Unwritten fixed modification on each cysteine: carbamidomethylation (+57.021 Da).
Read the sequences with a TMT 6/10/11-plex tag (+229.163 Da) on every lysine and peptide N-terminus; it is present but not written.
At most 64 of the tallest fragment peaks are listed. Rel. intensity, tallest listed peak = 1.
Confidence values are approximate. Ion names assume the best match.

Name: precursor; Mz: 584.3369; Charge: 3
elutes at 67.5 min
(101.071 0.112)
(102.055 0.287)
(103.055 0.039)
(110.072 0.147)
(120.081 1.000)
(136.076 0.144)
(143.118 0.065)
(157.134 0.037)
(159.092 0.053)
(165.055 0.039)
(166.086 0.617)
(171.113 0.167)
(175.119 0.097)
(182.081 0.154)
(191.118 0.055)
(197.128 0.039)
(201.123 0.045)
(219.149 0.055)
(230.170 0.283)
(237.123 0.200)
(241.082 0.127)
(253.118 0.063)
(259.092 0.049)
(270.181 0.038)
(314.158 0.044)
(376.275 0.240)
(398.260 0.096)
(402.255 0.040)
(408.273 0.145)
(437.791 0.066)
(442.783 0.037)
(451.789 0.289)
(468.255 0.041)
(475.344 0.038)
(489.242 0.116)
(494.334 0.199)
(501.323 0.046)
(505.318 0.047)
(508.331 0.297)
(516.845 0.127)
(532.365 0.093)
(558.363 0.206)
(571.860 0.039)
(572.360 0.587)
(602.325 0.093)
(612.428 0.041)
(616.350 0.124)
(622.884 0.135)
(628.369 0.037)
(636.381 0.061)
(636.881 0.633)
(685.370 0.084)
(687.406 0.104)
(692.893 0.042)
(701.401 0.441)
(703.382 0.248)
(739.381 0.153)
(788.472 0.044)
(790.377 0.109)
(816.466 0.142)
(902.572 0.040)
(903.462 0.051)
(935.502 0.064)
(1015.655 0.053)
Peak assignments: y_1 +F 166.086; y_2 +A 237.123; b_3²⁺ +KVE 408.273; b_4 +S 902.572; b_4²⁺ 451.789; b_5 +L 1015.655; b_5²⁺ 508.331; b_6²⁺ +Q 572.360; b_7²⁺ +E 636.881; b_8²⁺ +E 701.401; b_4-H2O²⁺ 442.783; b_7-NH3²⁺ 628.369; b_8-NH3²⁺ 692.893; internal-SL 201.123; internal-EE-H2O 241.082; internal-EE 259.092; imm. Q 101.071; imm. E 102.055; imm. F 120.081; cleaved tag 230.170
Top hit: KVESLQEEIAF (confidence 0.99)
Modified residues: only the fixed ones; Theoretical neutral mass: 1749.9918 Da; Share of listed intensity explained: 57%; Protein match: Vimentin (VIM, P08670); Organism: Homo sapiens; Observed mass: 1749.989 Da; Order not shown by the fragments: K1-E3

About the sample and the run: Organism of origin: Homo sapiens. enzyme=trypsin. Acquired on Q Exactive with HCD.